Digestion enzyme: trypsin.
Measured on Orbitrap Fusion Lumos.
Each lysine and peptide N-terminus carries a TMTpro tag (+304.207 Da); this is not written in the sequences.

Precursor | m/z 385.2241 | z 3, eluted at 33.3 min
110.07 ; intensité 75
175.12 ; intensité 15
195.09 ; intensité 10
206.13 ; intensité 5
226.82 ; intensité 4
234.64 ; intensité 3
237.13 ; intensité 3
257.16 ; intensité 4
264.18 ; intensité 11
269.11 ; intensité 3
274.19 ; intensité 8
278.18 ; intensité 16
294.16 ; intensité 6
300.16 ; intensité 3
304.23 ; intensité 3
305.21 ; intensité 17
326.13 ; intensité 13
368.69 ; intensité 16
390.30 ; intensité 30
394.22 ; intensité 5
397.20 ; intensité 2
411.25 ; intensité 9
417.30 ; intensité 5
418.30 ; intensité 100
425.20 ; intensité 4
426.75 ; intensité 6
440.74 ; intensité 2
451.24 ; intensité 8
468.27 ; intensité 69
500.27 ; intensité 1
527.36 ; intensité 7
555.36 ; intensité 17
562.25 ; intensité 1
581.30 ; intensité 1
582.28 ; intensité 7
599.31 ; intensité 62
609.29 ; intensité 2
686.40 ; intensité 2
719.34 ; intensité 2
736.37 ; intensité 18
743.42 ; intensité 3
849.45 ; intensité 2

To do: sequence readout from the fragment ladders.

Precursor m/z 385.2241, charge 3+, neutral mass 1152.650 Da.

y series, C-terminal residue first, counted from water plus a proton (19.018):
y1 175.12: +156.10 = R
y2 274.19: +99.07 = V
y3 411.25: +137.06 = H
y4 468.27: +57.02 = G
y5 599.31: +131.04 = M
y6 736.37: +137.06 = H
Last y ion to MH+: 417.29 = L/I with the terminal +304.21

From a start of one proton (1.007), the b ions read from the N-terminal end:
b1 418.30: +417.29 = L/I with the terminal +304.21
b2 555.36: +137.06 = H
b3 686.40: +131.04 = M
b4 743.42: +57.02 = G
Going from the last b ion to the whole peptide (MH+ minus water): 392.23 = an unread stretch

The matched peptide is LHMGHVR, calculated mass 1152.651 Da. The mass differences alone cannot distinguish L from I.

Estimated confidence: 99%
Peak assignments: 418.30 [b1]; 110.07 [imm(H)]; 468.27 [y4]; 599.31 [y5]; 390.30 [a1]; 736.37 [y6]; 305.21 [tag ion]; 555.36 [b2]; 278.18 [b2^2]; 368.69 [y6^2]; 175.12 [y1]; 326.13 [internal HMG]; 195.09 [internal GH]; 411.25 [y3]; 451.24 [y4-NH3]; 274.19 [y2]; 527.36 [a2]; 582.28 [y5-NH3]; 294.16 [internal GHV]; 394.22 [y3-NH3]; 206.13 [y3^2]; 257.16 [y2-NH3]; 425.20 [internal MGHV]; 234.64 [y4^2]; 743.42 [b4]; 300.16 [y5^2]; 237.13 [internal HV]; 269.11 [internal HM]; 719.34 [y6-NH3]; 440.74 [b5^2]; 686.40 [b3]